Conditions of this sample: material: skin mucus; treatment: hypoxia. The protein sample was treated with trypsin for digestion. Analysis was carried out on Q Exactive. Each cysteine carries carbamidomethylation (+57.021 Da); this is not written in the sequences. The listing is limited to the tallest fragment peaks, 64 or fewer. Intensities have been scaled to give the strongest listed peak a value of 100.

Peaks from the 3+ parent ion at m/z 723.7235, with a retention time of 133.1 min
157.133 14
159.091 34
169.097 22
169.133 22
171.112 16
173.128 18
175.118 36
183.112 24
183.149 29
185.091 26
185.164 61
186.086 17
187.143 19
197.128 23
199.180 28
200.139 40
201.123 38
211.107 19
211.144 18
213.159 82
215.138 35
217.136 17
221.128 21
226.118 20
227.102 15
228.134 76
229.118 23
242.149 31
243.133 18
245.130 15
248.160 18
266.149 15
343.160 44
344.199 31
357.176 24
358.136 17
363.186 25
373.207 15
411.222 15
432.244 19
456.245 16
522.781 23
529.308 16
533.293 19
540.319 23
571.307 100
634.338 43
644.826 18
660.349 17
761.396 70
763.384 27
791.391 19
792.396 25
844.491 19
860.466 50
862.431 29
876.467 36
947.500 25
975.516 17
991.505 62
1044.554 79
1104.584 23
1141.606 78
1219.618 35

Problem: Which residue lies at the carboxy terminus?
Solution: Lysine, K.

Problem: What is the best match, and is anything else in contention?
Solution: VLMLTLQNDPPALETGITDK - very high, 99%

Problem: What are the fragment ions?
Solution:
ion	m/z
y11++	571.307
b2	213.159
y10	1044.554
y11	1141.606
a2	185.164
y6	634.338
y8	876.467
b3	344.199
y7	763.384
y3	363.186
y9	947.500
b5-H2O	540.319
y10++	522.781
y5	533.293
internal QND	358.136
internal PPA	266.149
internal TGIT	373.207
internal PALE	411.222

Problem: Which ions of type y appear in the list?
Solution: y3, y5, y6, y7, y8, y9, y10 and y11.

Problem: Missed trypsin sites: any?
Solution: No site was missed.